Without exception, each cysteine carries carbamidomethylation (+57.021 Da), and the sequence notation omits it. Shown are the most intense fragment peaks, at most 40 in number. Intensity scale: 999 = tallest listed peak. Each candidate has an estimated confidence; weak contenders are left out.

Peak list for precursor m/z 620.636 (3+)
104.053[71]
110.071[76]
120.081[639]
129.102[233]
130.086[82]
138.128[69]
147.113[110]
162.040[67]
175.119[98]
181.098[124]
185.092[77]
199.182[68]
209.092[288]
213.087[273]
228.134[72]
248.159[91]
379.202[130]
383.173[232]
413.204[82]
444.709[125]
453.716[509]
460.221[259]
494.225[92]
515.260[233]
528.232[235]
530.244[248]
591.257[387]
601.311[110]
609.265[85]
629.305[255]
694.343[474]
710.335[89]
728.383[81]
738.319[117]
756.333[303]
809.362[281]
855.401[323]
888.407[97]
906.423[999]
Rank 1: EPPPGMFVVPDTVDMTK
Estimated probability: 99%
Mods: none | Backbone bonds with an ion: 10 of 16 | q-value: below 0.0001 | Source protein: Ubiquitin-conjugating enzyme E2 Z (UBE2Z, Q9H832) | Observed mass: 1858.886 Da | Residues whose order the peaks leave open: E1-M6, T12-V13
Annotated peaks:
104.053  imm(M)
120.081  imm(F)
129.102  y1-H2O
130.086  y1-NH3
147.113  y1
181.098  y3-H2O^2
185.092  internal PD-CO
209.092  b2-H2O
213.087  internal PD
248.159  y2
379.202  y3
383.173  internal PPGM
413.204  internal VPDT
444.709  y8-H2O^2
453.716  y8^2
460.221  b5-H2O
494.225  y4
530.244  internal PPGMF
591.257  b6-H2O
609.265  b6
629.305  internal PPGMFV
694.343  y6
738.319  b7-H2O
756.333  b7
809.362  y7
855.401  b8
888.407  y8-H2O
906.423  y8

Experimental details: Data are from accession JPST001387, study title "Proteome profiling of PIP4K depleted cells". The material is from Homo sapiens. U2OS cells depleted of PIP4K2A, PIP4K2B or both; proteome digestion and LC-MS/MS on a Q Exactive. Sample conditions: strain: U2OS; material: cells. Digest: trypsin. Analysis was carried out on Q Exactive.